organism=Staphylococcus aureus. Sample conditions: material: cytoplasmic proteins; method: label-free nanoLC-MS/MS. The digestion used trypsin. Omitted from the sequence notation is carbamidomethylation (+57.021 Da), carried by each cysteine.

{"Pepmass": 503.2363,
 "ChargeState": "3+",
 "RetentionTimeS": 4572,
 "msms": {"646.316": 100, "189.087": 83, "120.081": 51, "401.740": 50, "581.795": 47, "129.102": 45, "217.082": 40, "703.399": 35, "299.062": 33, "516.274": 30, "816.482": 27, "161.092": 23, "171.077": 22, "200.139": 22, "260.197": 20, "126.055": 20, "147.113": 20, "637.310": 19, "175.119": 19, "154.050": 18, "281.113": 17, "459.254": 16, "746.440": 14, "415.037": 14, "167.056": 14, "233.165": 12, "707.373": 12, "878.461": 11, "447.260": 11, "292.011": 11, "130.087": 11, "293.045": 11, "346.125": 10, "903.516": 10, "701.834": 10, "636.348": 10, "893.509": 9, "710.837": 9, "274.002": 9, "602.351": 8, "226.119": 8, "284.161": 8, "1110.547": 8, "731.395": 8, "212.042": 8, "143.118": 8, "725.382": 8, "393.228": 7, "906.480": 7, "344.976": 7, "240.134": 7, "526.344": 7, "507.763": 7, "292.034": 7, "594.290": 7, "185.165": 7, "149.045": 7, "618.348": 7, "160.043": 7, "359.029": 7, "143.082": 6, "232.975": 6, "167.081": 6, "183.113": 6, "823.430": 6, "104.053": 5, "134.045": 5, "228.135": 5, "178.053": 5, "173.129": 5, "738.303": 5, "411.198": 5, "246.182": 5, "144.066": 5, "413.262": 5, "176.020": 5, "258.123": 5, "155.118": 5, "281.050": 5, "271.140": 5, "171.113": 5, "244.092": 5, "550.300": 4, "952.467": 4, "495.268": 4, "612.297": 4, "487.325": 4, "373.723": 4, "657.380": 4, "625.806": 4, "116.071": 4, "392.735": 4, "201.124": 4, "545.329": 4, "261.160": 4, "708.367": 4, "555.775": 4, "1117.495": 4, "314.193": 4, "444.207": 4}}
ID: SEEMNDQMLVRR
Certainty: 99%
Monoisotopic mass: 1506.6919 Da; Precursor error: -3.2 ppm; Explained intensity: 37%; Cleavages seen: 7 of 11; Measured neutral mass: 1506.687 Da
Fragment ions:
104.053  imm. M
175.119  y1
189.087  a2
217.082  b2
314.193  y2-NH3
346.125  b3
393.228  y6-NH3++
401.740  y6++
413.262  y3-NH3
459.254  y7++
507.763  y8-NH3++
516.274  y8++
526.344  y4-NH3
581.795  y9++
637.310  y10-H2O++
646.316  y10++
657.380  y5-NH3
701.834  y11-H2O++
710.837  y11++